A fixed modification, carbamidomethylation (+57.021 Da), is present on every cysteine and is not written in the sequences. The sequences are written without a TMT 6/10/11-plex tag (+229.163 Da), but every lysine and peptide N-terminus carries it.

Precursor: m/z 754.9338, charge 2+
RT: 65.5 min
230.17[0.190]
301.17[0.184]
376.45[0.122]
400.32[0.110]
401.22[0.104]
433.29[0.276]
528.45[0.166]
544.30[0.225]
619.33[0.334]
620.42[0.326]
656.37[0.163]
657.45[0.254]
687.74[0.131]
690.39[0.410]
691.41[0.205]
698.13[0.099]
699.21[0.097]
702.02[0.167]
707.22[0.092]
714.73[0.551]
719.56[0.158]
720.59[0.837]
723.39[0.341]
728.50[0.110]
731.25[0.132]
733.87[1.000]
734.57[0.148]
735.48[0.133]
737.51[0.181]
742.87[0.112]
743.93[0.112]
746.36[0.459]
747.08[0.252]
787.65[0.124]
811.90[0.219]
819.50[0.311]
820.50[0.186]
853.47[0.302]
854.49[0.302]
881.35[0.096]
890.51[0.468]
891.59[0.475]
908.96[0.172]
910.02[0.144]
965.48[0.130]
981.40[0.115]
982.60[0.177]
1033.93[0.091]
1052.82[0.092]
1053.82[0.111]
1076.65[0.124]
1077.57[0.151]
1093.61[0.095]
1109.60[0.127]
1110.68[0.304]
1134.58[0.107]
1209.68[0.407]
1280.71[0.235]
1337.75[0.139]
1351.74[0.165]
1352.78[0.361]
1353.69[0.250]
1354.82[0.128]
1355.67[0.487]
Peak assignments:
| m/z | ion |
|---|---|
| 301.17 | b1 |
| 400.32 | b2 |
| 433.29 | y2 |
| 528.45 | b3 |
| 619.33 | y3 |
| 656.37 | b4 |
| 690.39 | y4 |
| 691.41 | y4 isotope |
| 746.36 | parent-18^2+ |
| 819.50 | b5 |
| 820.50 | b5 isotope |
| 853.47 | y5 |
| 890.51 | b6 |
| 981.40 | y6 |
| 1076.65 | b7 |
| 1109.60 | y7 |
Candidate sequences:
- AVQQYAWGK	high, 99%
Mods: only the fixed ones; Elemental formula: C65[13C]8H111N15[15N]2O17; Monoisotopic mass: 1507.8553 Da; Matched intensity: 27%; Cleavages seen: 7 of 8; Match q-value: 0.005; Taxon: Homo sapiens; Neutral mass: 1507.853 Da; Peptide ends: one end was not made by the enzyme

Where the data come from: Sample species: Homo sapiens. Sample conditions: fraction: 17. Enzyme: trypsin. How were the spectra acquired? On Orbitrap Fusion Lumos, using CID. Low-resolution MS/MS; allow 0.5 m/z on fragment masses.